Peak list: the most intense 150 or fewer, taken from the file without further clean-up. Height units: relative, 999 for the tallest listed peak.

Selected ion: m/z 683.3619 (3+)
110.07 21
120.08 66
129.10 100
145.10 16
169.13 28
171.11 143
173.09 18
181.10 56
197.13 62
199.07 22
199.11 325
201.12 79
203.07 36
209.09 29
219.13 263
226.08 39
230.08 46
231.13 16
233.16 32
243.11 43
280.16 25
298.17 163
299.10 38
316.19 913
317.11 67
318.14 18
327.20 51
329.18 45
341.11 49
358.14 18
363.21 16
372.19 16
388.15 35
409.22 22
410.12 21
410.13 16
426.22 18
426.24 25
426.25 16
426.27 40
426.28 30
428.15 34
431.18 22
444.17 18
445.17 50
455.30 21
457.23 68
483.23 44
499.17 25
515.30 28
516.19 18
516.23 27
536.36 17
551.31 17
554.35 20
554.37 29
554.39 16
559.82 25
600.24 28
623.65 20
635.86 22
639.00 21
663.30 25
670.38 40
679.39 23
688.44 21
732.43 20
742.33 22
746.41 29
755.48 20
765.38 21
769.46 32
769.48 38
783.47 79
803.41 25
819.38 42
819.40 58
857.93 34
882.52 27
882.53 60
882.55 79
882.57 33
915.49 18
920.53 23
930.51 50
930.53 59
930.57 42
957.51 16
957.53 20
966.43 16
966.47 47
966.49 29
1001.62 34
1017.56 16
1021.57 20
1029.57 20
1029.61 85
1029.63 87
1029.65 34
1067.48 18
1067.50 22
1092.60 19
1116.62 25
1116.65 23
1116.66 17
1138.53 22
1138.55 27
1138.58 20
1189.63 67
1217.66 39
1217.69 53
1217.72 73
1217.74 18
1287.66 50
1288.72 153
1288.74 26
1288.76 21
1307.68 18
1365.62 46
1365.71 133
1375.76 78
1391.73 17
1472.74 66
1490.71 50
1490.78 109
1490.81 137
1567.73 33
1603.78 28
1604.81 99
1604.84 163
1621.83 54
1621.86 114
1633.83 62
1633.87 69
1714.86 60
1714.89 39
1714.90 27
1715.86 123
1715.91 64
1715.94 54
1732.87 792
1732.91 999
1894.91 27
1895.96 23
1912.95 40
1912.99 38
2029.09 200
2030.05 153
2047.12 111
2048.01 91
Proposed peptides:
  VPTKKSQIFSTASDNQPTV: 99%
Mods: none
Chemical formula: C89H146N24O31
Bonds covered: 15 of 18
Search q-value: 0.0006
From protein: Endoplasmic reticulum chaperone BiP (HSPA5, P11021)
Protein positions: 443-461
Neutral mass: 2047.064 Da
Order taken from the database: V1-P2, S6-Q7, T18-V19
Ions assigned: {"316.19": "y3", "1732.87": "b16", "219.13": "y2", "298.17": "b3", "1288.72": "b12", "1715.86": "b16-NH3", "1490.78": "b14", "1604.81": "b15", "1029.61": "b9", "201.12": "y2-H2O", "882.55": "b8", "1375.76": "b13", "1472.74": "b14-H2O", "120.08": "Imm-F", "197.13": "b2", "1217.69": "b11", "327.20": "int(PTK)", "329.18": "int(SQI)", "670.38": "int(PTKKSQ)", "426.27": "b4", "1714.89": "b16-H2O", "1912.99": "b18-H2O", "857.93": "b16-H2O^2+", "769.46": "b7", "966.49": "y18-NH3^2+", "554.37": "b5", "515.30": "b9^2+", "169.13": "a2", "280.16": "b3-H2O", "426.24": "y4-H2O", "1116.62": "b10", "679.39": "b13-H2O^2+", "635.86": "b12-H2O^2+", "742.33": "y7-H2O", "455.30": "int(PTKK)", "358.14": "int(DNQ)", "536.36": "b5-H2O"}

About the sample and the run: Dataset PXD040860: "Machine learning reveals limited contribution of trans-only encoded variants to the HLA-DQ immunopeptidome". Sample source (organism): Homo sapiens. HLA-DQ-bound peptides were purified with an HLA-DQ-specific antibody from 16 HLA-homozygous B lymphoblastoid cell lines covering 14 frequent HLA-DQ molecules. The data were used to train and evaluate a peptide presentation predictor and to test whether trans-only HLA-DQ alpha/beta variants contribute to the HLA-DQ immunopeptidome. Each cell line's eluate was fractionated by reversed-phase HPLC, and each fraction was run separately. Experimental condition: run type: fraction series; strain: IHW09090; material: HLA-homozygous B lymphoblastoid cells; medium: RPMI with 15% fetal bovine serum and sodium pyruvate; extract: HLA-DQ-bound peptides (SPVL3 antibody affinity eluate); fraction: RP-HPLC fraction 19. The peptides went into the measurement without being digested by a protease. These spectra were measured on TripleTOF 5600.